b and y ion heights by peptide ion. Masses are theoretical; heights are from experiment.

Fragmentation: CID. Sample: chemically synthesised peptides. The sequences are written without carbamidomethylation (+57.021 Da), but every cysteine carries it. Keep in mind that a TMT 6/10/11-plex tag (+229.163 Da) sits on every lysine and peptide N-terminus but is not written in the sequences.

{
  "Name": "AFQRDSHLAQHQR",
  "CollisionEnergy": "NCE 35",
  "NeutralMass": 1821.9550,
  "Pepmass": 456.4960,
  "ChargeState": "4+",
  "peak_mz": [175.1190, 220.6219, 297.1632, 303.1775, 320.1697, 357.8560, 364.5162, 366.7213, 376.7117, 395.5506, 416.5499, 419.2297, 424.2348, 440.2365, 445.2412, 461.9159, 467.7508, 488.7572, 508.2589, 536.2803, 546.2707, 550.2884, 568.2950, 576.3343, 592.8223, 628.3409, 639.3322, 692.3702],
  "h": [73, 49, 24, 97, 49, 122, 49, 24, 171, 171, 49, 146, 244, 707, 244, 24, 24, 73, 122, 999, 73, 122, 244, 24, 171, 171, 146, 122],
  "assignment": ["y1+", "y3++", "y7+++", "y2+", "y5++", "b7+++", "y9+++", "b4++", "y6++", "b8+++", "y10+++", "b9+++", "b5++", "y3+", "y7++", "b10+++", "b6++", "y8++", "y12+++", "b7++", "y9++", "b12+++", "y4+", "b3+", "b8++", "b9++", "y5+", "b10++"]
}

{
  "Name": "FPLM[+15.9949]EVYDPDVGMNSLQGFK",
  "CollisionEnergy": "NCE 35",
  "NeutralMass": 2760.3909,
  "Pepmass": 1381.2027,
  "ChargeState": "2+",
  "peak_mz": [523.3442, 580.3656, 587.3754, 708.4242, 734.4108, 821.5082, 863.4534, 908.5403, 962.5219, 1022.5832, 1125.5852, 1153.6237, 1210.6451, 1240.6122, 1309.7136, 1424.7405, 1452.6919, 1521.7933, 1551.7603, 1636.8202, 1799.8835, 1898.9520],
  "h": [20, 70, 50, 40, 20, 30, 50, 50, 60, 50, 70, 30, 180, 669, 290, 20, 110, 999, 40, 110, 90, 30],
  "assignment": ["y2+", "y3+", "b3+", "y4+", "b4+", "y5+", "b5+", "y6+", "b6+", "y7+", "b7+", "y8+", "y9+", "b8+", "y10+", "y11+", "b10+", "y12+", "b11+", "y13+", "y14+", "y15+"]
}

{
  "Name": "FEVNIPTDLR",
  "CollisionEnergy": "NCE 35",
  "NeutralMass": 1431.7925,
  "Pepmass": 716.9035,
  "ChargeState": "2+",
  "peak_mz": [288.2030, 377.2386, 506.2812, 601.3304, 605.3496, 719.3926, 828.4574, 832.4766, 927.5258, 929.5294, 1030.5770, 1056.5684, 1145.6040, 1258.6881],
  "h": [609, 50, 150, 100, 80, 140, 70, 460, 120, 10, 20, 80, 999, 40],
  "assignment": ["y2+", "b1+", "b2+", "y5+", "b3+", "b4+", "y7+", "b5+", "y8+", "b6+", "b7+", "y9+", "b8+", "b9+"]
}

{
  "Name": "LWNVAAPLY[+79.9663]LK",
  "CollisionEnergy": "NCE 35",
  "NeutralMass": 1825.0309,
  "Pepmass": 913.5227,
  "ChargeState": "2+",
  "peak_mz": [343.2543, 376.2757, 471.7668, 489.3598, 507.2853, 529.3336, 592.3381, 643.3765, 732.3895, 742.4449, 813.4821, 845.4735, 884.5192, 942.5263, 981.5719, 1013.5634, 1084.6005, 1094.6560, 1183.6689, 1297.7119, 1337.6857, 1450.7697, 1483.7911],
  "h": [120, 270, 20, 100, 20, 100, 10, 250, 90, 400, 579, 160, 999, 769, 20, 340, 350, 50, 100, 110, 40, 110, 80],
  "assignment": ["b1+", "y1+", "y5++", "y2+", "y6++", "b2+", "y8++", "b3+", "y3+", "b4+", "b5+", "y4+", "b6+", "y5+", "b7+", "y6+", "y7+", "b8+", "y8+", "y9+", "b9+", "b10+", "y10+"]
}

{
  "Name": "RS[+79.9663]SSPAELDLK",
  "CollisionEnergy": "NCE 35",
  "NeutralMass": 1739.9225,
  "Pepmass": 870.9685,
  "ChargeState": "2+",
  "peak_mz": [376.2757, 386.2713, 459.2789, 489.3598, 507.8053, 512.7368, 553.2697, 569.2787, 594.8373, 604.3867, 626.7922, 640.3017, 678.3365, 683.3343, 717.4708, 727.3337, 824.3865, 846.5134, 895.4236, 917.5505, 1014.6033, 1024.4662, 1101.6353, 1137.5503, 1188.6674, 1252.5773, 1355.6656, 1365.6613],
  "h": [290, 120, 20, 999, 20, 20, 20, 80, 40, 90, 60, 30, 20, 130, 300, 60, 190, 90, 30, 30, 410, 200, 90, 80, 50, 629, 40, 130],
  "assignment": ["y1+", "b1+", "y6++", "y2+", "y7++", "b7++", "b2+", "b8++", "y9++", "y3+", "b9++", "b3+", "y10++", "b10++", "y4+", "b4+", "b5+", "y5+", "b6+", "y6+", "y7+", "b7+", "y8+", "b8+", "y9+", "b9+", "y10+", "b10+"]
}

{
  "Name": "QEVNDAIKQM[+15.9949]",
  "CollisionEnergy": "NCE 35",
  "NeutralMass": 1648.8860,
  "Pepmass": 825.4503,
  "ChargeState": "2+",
  "peak_mz": [358.2288, 487.2714, 586.3398, 651.3697, 678.8980, 700.3827, 742.9273, 764.4538, 815.4097, 835.4909, 886.4468, 950.5178, 999.5308, 1064.5608, 1163.6292, 1292.6718, 1356.7887],
  "h": [150, 380, 260, 240, 839, 220, 999, 80, 919, 490, 250, 90, 370, 200, 190, 160, 120],
  "assignment": ["b1+", "b2+", "b3+", "y3+", "b8++", "b4+", "b9++", "y4+", "b5+", "y5+", "b6+", "y6+", "b7+", "y7+", "y8+", "y9+", "b8+"]
}

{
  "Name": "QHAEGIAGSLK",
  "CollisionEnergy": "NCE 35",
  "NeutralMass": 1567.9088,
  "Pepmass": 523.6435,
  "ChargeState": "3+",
  "peak_mz": [248.1475, 283.6660, 288.6996, 348.1873, 352.7289, 358.2288, 376.2757, 409.2709, 433.2401, 437.7816, 468.7587, 489.3598, 495.2877, 497.2694, 502.3029, 537.8215, 540.7854, 566.3248, 576.3918, 597.3275, 606.3509, 633.4133, 695.3674, 704.4504, 752.3889, 817.5345, 865.4730, 874.5559, 936.5101],
  "h": [50, 40, 10, 130, 30, 10, 999, 20, 909, 10, 969, 270, 120, 320, 190, 20, 180, 50, 240, 260, 20, 709, 40, 400, 50, 20, 60, 20, 10],
  "assignment": ["b2++", "b3++", "y3++", "b4++", "y5++", "b1+", "y1+", "y6++", "b6++", "y7++", "b7++", "y2+", "b2+", "b8++", "y8++", "y9++", "b9++", "b3+", "y3+", "b10++", "y10++", "y4+", "b4+", "y5+", "b5+", "y6+", "b6+", "y7+", "b7+"]
}

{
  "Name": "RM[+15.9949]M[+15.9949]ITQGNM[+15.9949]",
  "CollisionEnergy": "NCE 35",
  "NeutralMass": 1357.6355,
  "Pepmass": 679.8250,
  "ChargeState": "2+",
  "peak_mz": [511.7699, 533.3067, 566.2239, 597.3021, 793.4262, 894.4739],
  "h": [91, 91, 363, 999, 91, 91],
  "assignment": ["b6++", "b2+", "y5+", "b8++", "b4+", "b5+"]
}

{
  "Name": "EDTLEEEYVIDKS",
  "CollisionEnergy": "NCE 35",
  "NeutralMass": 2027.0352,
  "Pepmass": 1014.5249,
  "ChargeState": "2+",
  "peak_mz": [359.2128, 463.3078, 474.2397, 575.2874, 578.3347, 688.3715, 691.4188, 727.3848, 777.9086, 790.4872, 817.4141, 835.4221, 946.4567, 953.5505, 962.0036, 1075.4993, 1082.5931, 1211.6357, 1238.5626, 1337.6310, 1340.6783, 1450.7151, 1453.7623, 1554.8101, 1565.7421, 1669.8370],
  "h": [120, 999, 579, 170, 210, 210, 340, 10, 10, 290, 480, 30, 390, 430, 979, 539, 260, 370, 440, 400, 220, 270, 90, 380, 829, 120],
  "assignment": ["b1+", "y2+", "b2+", "b3+", "y3+", "b4+", "y4+", "y10++", "y11++", "y5+", "b5+", "y12++", "b6+", "y6+", "b12++", "b7+", "y7+", "y8+", "b8+", "b9+", "y9+", "b10+", "y10+", "y11+", "b11+", "y12+"]
}

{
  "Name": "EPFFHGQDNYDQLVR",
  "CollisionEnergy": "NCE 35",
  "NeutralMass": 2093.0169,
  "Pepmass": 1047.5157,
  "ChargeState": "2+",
  "peak_mz": [359.2128, 387.2714, 456.2656, 515.3300, 536.7743, 575.7780, 603.3340, 604.2888, 630.3569, 672.8182, 732.8409, 746.3524, 750.4024, 790.3544, 793.4203, 819.8866, 854.3837, 868.4130, 887.4613, 907.4632, 910.9257, 944.4828, 960.4599, 1022.4902, 1072.5414, 1150.5487, 1187.5682, 1207.5702, 1301.6112, 1344.6292, 1464.6746, 1491.6975, 1579.7015, 1638.7660, 1707.7600, 1735.8187, 1820.8441, 1919.9126],
  "h": [250, 20, 30, 589, 20, 60, 110, 70, 50, 90, 70, 110, 260, 50, 40, 40, 80, 999, 280, 749, 140, 110, 100, 110, 60, 40, 609, 569, 50, 480, 80, 150, 579, 20, 20, 569, 20, 90],
  "assignment": ["b1+", "y3+", "b2+", "y4+", "b7++", "y9++", "b3+", "y10++", "y5+", "y11++", "b10++", "y12++", "b4+", "b11++", "y6+", "y13++", "b12++", "y14++", "b5+", "y7+", "b13++", "b6+", "b14++", "y8+", "b7+", "y9+", "b8+", "y10+", "b9+", "y11+", "b10+", "y12+", "b11+", "y13+", "b12+", "y14+", "b13+", "b14+"]
}

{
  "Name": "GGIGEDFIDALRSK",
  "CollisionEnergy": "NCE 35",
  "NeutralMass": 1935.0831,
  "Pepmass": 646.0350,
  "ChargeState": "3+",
  "peak_mz": [287.1917, 344.2131, 366.7501, 376.2757, 402.2687, 457.2972, 459.7821, 463.3078, 514.3187, 516.3242, 589.8584, 619.4089, 711.8931, 732.4929, 737.3986, 740.4039, 758.3882, 780.9146, 796.9459, 803.5300, 825.4567, 905.4566, 918.5570, 1018.5406, 1133.5676, 1178.7095, 1204.6047],
  "h": [20, 30, 20, 50, 649, 60, 30, 170, 70, 50, 999, 30, 10, 10, 70, 110, 420, 30, 20, 50, 70, 100, 20, 30, 240, 10, 20],
  "assignment": ["b1+", "b2+", "y4++", "y1+", "y5++", "b3+", "y6++", "y2+", "b4+", "y7++", "y8++", "y3+", "y10++", "y4+", "b12++", "y11++", "b6+", "b13++", "y12++", "y5+", "y13++", "b7+", "y6+", "b8+", "b9+", "y8+", "b10+"]
}

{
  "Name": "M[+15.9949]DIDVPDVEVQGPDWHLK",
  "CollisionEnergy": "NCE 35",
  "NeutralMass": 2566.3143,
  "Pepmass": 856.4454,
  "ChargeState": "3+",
  "peak_mz": [313.7130, 376.2757, 377.2056, 406.7527, 489.3598, 492.2325, 512.7925, 541.3032, 605.3166, 626.4187, 654.8668, 719.3880, 720.3436, 768.9222, 812.4980, 819.4120, 874.9621, 924.4963, 927.5250, 1024.5778, 1031.4917, 1038.5518, 1039.9882, 1081.5992, 1096.0653, 1096.5302, 1130.5601, 1209.6577, 1259.6027, 1308.7262, 1358.6711, 1486.7297, 1543.7511, 1755.8308],
  "h": [69, 344, 34, 172, 482, 69, 241, 482, 103, 379, 310, 69, 344, 344, 276, 999, 172, 413, 34, 413, 276, 103, 138, 758, 69, 241, 103, 103, 172, 69, 172, 138, 69, 69],
  "assignment": ["y3++", "y1+", "b1+", "y4++", "y2+", "b2+", "y6++", "y7++", "b3+", "y3+", "y9++", "y10++", "b4+", "y11++", "y4+", "b5+", "y13++", "y14++", "y5+", "y6+", "b7+", "y16++", "b16++", "y7+", "y17++", "b17++", "b8+", "y8+", "b9+", "y9+", "b10+", "b11+", "b12+", "b14+"]
}